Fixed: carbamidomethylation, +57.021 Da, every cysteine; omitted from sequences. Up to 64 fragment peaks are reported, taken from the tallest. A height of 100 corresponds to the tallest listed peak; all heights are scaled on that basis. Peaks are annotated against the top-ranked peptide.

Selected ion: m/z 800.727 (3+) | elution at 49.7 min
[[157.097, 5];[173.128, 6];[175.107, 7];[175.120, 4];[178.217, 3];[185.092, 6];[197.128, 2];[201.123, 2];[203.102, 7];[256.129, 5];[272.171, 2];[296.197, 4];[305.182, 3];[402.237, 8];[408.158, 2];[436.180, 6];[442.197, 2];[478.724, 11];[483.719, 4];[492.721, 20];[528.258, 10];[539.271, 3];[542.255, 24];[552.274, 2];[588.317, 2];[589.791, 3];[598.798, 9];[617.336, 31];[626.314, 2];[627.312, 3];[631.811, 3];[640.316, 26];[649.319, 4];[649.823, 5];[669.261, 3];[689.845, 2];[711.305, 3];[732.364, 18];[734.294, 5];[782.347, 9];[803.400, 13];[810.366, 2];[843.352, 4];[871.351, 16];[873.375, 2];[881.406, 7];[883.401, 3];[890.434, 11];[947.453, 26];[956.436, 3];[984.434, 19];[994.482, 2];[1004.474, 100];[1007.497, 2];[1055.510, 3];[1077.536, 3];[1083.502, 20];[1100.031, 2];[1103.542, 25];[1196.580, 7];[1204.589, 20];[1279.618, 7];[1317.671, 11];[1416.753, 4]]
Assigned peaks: 175.120 (y1 +R); 617.336 (y5); 732.364 (y6 +D); 803.400 (y7 +A); 890.434 (y8 +S); 947.453 (y9 +G); 1004.474 (y10 +G); 1103.542 (y11 +V); 552.274 (y11²⁺); 1204.589 (y12 +T); 1317.671 (y13 +L); 1416.753 (y14 +V); 203.102 (b2 +TT); 734.294 (b6); 871.351 (b7 +H); 436.180 (b7²⁺); 984.434 (b8 +L); 492.721 (b8²⁺); 1083.502 (b9 +V); 542.255 (b9²⁺); 1196.580 (b10 +L); 598.798 (b10²⁺); 649.319 (b11²⁺ +T); 1055.510 (y19-NH3²⁺); 185.092 (b2-H2O); 256.129 (b3-H2O); 483.719 (b8-H2O²⁺); 589.791 (b10-H2O²⁺); 1279.618 (b11-H2O); 640.316 (b11-H2O²⁺); 689.845 (b12-H2O²⁺); 175.107 (a2); 843.352 (a7); 956.436 (a8); 157.097 (int VG); 173.128 (int TV-CO); 201.123 (int TV); 649.823 (b11²⁺ M+1)
Candidate sequences:
#1 TTACYHHLVLTVGGSADSQNLR (near certain, 99%)
Mods: only the fixed ones | Chemical formula: C101H162N32O34S | Calculated monoisotopic mass: 2399.1652 Da | Intensity explained: 83% | Cleavages seen: 14 of 21 | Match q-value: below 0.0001 | Precursor neutral mass: 2399.159 Da

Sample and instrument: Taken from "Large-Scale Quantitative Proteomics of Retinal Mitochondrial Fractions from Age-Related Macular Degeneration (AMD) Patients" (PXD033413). Taxonomy: Homo sapiens. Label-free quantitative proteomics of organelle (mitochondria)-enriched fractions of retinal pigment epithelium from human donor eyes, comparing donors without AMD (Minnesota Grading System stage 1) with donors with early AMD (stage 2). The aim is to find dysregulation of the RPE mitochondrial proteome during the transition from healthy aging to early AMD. Experimental condition: material: retinal pigment epithelium, organelle-enriched fraction; clinical group: early AMD (Minnesota Grading System stage 2). The peptides come from proteins digested with trypsin. The instrument used was Orbitrap Fusion Lumos.